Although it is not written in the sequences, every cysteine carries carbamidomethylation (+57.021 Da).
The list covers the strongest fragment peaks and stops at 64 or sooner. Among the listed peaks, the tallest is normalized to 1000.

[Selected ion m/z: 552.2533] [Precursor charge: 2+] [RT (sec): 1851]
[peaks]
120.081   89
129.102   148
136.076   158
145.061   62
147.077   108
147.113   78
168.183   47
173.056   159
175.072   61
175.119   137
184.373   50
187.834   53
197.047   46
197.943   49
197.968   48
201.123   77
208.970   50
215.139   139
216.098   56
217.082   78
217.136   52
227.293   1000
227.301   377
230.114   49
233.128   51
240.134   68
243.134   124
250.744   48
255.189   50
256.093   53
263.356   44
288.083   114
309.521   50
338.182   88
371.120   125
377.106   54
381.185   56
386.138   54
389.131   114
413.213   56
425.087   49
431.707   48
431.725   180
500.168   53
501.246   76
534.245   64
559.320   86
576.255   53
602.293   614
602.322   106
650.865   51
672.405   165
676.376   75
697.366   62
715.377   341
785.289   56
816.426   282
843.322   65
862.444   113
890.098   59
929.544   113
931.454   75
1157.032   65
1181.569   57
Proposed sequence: DGN[Deamidated]TLTYYR, 99%
Molecular formula: C48H70N12O18
Precursor mass error: -1.0 ppm
Explained intensity: 33%
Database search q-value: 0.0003
Source protein: Complement component C9 (C9, P02748)
Position in protein: 186-194
Neutral mass: 1102.492 Da
Order taken from the database: D1-G2
Peak identities: 136.08 -> immonium Y, 145.06 -> a2, 173.06 -> b2, 175.12 -> y1, 288.08 -> b3, 338.18 -> y2, 371.12 -> b4-H2O, 389.13 -> b4, 501.25 -> y3, 602.29 -> y4, 697.37 -> y5-H2O, 715.38 -> y5, 816.43 -> y6, 931.45 -> y7

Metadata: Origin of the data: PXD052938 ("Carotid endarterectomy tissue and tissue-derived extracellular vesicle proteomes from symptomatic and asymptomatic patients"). Species sampled: Homo sapiens. The protein sample was treated with trypsin for digestion. Mass spectrometer Orbitrap Exploris 480, fragmentation HCD.